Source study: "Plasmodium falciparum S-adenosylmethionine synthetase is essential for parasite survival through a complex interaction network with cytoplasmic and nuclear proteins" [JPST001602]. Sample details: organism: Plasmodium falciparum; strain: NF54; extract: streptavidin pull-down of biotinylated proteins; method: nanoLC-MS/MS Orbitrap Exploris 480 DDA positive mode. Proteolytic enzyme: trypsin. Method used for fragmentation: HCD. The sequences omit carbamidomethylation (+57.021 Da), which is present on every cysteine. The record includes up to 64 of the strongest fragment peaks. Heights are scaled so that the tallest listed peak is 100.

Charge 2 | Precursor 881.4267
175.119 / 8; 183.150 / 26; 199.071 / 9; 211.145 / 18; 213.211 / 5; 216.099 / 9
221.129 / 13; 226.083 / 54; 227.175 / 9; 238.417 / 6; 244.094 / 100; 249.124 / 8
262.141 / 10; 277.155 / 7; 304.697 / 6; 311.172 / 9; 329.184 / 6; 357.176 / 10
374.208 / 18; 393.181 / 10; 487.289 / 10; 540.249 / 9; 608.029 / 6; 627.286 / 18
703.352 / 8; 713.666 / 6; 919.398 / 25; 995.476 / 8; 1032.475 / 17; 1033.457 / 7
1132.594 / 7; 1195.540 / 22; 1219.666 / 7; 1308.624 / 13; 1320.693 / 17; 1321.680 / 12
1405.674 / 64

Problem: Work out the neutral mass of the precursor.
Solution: First m/z − 1.00728, then × 2: 1760.839 Da.

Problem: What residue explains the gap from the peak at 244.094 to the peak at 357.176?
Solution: With a residue mass of 113.084, leucine or isoleucine (L/I) matches the gap of 113.082.

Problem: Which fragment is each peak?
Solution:
- y2 +DK, 262.141
- y3 +M, 393.181
- y4 +F, 540.249
- y5 +S, 627.286
- y7 +YE, 919.398
- y8 +L, 1032.475
- y9 +Y, 1195.540
- y10 +L, 1308.624
- y11 +P, 1405.674
- b2 +EN, 244.094
- b3 +I, 357.176
- b2-H2O, 226.083
- a2, 216.099
- a3, 329.184
- internal IP-CO, 183.150
- internal IP, 211.145
- internal LY, 277.155
- internal PLY, 374.208
- internal IPLY, 487.289

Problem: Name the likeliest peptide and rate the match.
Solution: ENIPLYLYESFMDK
Conf.: very high